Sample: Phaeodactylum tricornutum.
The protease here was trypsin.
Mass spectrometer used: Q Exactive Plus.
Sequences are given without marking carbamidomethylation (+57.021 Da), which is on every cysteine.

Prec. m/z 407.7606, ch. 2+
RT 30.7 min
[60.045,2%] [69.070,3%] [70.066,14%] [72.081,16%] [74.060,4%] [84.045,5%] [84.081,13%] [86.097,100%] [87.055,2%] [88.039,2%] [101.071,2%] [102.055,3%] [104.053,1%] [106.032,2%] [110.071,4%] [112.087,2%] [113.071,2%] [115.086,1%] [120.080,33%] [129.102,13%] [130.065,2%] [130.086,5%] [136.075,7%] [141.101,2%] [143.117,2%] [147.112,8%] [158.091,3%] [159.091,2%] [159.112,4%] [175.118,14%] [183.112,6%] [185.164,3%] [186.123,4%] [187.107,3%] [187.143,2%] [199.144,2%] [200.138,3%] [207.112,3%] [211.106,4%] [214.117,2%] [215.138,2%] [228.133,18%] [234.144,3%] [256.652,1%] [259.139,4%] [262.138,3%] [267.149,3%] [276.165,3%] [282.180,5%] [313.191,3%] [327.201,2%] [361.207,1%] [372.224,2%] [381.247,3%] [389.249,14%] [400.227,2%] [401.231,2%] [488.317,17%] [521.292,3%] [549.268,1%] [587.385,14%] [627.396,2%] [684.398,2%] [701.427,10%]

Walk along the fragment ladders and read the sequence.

A neutral mass of 813.507 Da follows from the precursor at m/z 407.7606 with charge 2+.

y series, read from the C-terminus, beginning at water plus a proton (19.018):
y1 175.118: +156.100 = R
y2 276.165: +101.047 = T
y3 389.249: +113.084 = L/I
y4 488.317: +99.068 = V
y5 587.385: +99.068 = V
y6 701.427: +114.042 = N
MH+ - last y ion: 113.09 = L/I

Stepping through the b ions from the N-terminus, beginning from a proton (1.007):
b2 228.133: +227.126 = perhaps A + R, or L/I + N, or Q + V (order unknown)
b3 327.201: +99.068 = V

It matches INVVLTR, which is 813.507 Da by calculation. Caveat: nothing in these steps tells L from I.

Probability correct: 0.99
Annotation: {"immonium V": 72.081, "immonium T": 74.060, "immonium L/I": 86.097, "immonium N": 87.055, "immonium R-NH3": 112.087, "y1-NH3": 158.091, "y1": 175.118, "internal NV-CO": 186.123, "internal LT-CO": 187.143, "internal VV": 199.144, "a2": 200.138, "b2-NH3": 211.106, "internal NV": 214.117, "internal LT": 215.138, "b2": 228.133, "y2-NH3": 259.139, "y2": 276.165, "b3": 327.201, "y3-NH3": 372.224, "y3": 389.249, "y4": 488.317, "y5": 587.385, "y6-NH3": 684.398, "y6": 701.427}